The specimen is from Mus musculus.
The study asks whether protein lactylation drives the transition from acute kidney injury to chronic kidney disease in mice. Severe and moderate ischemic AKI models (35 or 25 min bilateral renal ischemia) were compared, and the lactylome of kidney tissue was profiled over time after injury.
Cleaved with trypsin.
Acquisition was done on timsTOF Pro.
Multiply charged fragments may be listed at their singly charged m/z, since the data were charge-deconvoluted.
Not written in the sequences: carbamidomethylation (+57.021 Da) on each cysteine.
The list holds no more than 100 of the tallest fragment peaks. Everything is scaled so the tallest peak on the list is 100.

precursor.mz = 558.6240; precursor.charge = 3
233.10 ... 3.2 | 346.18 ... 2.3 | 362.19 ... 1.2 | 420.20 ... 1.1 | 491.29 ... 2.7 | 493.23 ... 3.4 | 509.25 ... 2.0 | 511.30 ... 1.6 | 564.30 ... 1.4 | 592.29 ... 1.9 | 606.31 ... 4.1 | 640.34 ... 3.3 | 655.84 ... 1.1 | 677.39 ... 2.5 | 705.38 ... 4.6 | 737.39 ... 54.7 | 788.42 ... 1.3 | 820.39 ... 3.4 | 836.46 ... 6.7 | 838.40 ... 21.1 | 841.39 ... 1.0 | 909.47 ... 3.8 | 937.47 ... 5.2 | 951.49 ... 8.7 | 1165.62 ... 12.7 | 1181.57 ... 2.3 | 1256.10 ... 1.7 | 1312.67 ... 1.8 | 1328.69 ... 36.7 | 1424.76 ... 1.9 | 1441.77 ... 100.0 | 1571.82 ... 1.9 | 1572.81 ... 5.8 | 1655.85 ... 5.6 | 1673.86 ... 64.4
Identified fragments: 233.10 (b2), 346.18 (b3), 362.19 (b5²⁺), 491.29 (IYK[+86.0368] internal), 493.23 (YK[+86.0368]D internal), 509.25 (b4), 511.30 (y4), 606.31 (IYK[+86.0368]D internal), 640.34 (y5), 655.84 (y10-H2O²⁺), 737.39 (y6), 820.39 (b6-H2O), 836.46 (y7), 838.40 (b6), 909.47 (a7), 937.47 (b7), 951.49 (y8), 1165.62 (y9), 1328.69 (y10), 1441.77 (y11), 1572.81 (y12), 1673.86 (p)
Match: TMIYK[+86.0368]DVPENLHK
Probability: 90%
Modified residues: hydroxyisobutyrylation on K5
Calculated mass: 1672.8494 Da
Precursor error: +0.4 ppm
Explained intensity: 92%
Bonds covered: 9 of 12
Organism: Mus musculus
Neutral mass: 1672.850 Da